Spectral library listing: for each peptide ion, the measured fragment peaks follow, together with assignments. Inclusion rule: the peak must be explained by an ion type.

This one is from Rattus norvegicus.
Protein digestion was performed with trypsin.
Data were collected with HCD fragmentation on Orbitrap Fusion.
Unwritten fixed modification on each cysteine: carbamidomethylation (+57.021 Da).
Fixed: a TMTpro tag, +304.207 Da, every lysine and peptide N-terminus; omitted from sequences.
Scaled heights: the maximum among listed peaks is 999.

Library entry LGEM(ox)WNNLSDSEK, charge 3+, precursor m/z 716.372
159.09	589	imm(W)
305.21	450	tag ion
390.30	120	a1
418.30	333	b1
451.32	999	y1
475.32	192	b2
576.37	74	a3
580.36	132	y2
604.36	568	b3
667.40	232	y3
687.40	228	b4-CH4SO
751.40	527	b4
782.42	106	y4
869.45	263	y5
Match confidence: 0.99

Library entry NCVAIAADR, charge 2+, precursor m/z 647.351
143.08	17	int(AA)
158.09	149	y1-NH3
175.12	999	y1
258.11	18	int(AAD)
273.12	79	y2-NH3
290.15	57	y2
305.22	116	tag ion
331.14	86	int(CVA)
344.16	53	y3-NH3
361.18	71	y3
391.26	21	a1
415.19	22	y4-NH3
419.26	97	b1
432.22	98	y4
444.23	19	int(CVAI)
545.31	71	y5
551.30	24	a2
579.29	173	b2
616.34	69	y6
650.36	33	a3
678.36	119	b3
749.40	256	b4
862.48	61	b5
875.44	61	y8
Match confidence: 0.99

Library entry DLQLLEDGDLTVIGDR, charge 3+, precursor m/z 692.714
158.09	72	y1-NH3
175.12	514	y1
288.08	80	int(DGD)
305.22	65	tag ion
330.14	83	y3-NH3
347.17	146	y3
420.24	458	b1
460.25	135	y4
533.33	421	b2
559.32	80	y5
633.39	146	a3
660.37	190	y6
661.39	999	b3
746.47	97	a4
773.45	169	y7
774.47	490	b4
945.50	162	y9
1060.53	72	y10
1189.57	89	y11
Match confidence: 0.99

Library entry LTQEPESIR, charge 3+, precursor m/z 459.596
158.09	135	y1-NH3
175.12	625	y1
199.11	183	int(EP-CO)
227.10	220	int(EP)
288.20	122	y2
305.21	857	tag ion
314.14	167	int(PES)
358.21	113	y3-NH3
375.24	592	y3
390.30	419	a1
418.30	977	b1
501.34	679	b2-H2O
504.28	378	y4
519.35	405	b2
601.33	999	y5
647.41	116	b3
Match confidence: 0.99